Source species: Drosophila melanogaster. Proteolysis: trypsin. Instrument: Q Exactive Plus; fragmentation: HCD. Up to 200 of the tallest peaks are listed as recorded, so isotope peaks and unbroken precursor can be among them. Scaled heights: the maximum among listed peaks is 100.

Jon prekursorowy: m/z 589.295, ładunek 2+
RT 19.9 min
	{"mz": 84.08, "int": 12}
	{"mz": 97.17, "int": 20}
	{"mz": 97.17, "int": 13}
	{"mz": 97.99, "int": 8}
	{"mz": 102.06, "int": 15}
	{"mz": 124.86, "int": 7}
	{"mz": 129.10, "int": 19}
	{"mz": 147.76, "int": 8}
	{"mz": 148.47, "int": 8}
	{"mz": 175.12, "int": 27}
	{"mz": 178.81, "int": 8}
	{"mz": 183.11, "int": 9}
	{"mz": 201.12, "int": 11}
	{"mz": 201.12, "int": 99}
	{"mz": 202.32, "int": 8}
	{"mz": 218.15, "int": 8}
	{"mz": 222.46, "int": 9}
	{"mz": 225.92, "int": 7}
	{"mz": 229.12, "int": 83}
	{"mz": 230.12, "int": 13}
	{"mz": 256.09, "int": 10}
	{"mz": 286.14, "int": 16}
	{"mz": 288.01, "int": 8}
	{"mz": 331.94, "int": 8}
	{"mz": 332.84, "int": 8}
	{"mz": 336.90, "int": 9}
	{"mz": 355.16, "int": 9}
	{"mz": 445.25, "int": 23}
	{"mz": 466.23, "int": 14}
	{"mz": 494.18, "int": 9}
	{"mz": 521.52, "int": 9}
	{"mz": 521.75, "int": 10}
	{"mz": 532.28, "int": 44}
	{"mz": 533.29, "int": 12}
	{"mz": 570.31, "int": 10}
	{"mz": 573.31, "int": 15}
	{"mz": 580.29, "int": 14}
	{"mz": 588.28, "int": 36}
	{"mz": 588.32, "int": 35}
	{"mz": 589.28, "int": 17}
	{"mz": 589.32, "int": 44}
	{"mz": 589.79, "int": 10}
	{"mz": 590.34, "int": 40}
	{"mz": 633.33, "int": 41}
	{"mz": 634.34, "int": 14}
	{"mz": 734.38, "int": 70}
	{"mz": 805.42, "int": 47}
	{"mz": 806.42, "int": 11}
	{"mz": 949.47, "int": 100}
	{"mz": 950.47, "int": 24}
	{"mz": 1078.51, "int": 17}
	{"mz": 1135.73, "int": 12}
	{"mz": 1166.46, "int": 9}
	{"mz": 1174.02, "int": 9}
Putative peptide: VEGSATTSGAAAR
Reliability: 99%
Calculated monoisotopic mass: 1176.5735 Da | Matched intensity: 60% | Bond coverage: 9 of 12 | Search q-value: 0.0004 | Protein: UBX domain-containing protein 4 (anon-WO0172774.24, Q9Y114) | Residues: 234-246 | Organism: Drosophila melanogaster | Residues whose order the peaks leave open: G9-A12
Explained peaks: 102.06 imm E, 175.12 y1, 201.12 a2, 229.12 b2, 230.12 b2 13C, 286.14 b3, 355.16 b4-H2O, 445.25 y5, 466.23 y11-H2O 2+, 532.28 y6, 533.29 y6 13C, 580.29 parent-H2O 2+, 633.33 y7, 634.34 y7 13C, 734.38 y8, 805.42 y9, 806.42 y9 13C, 949.47 y11, 950.47 y11 13C, 1078.51 y12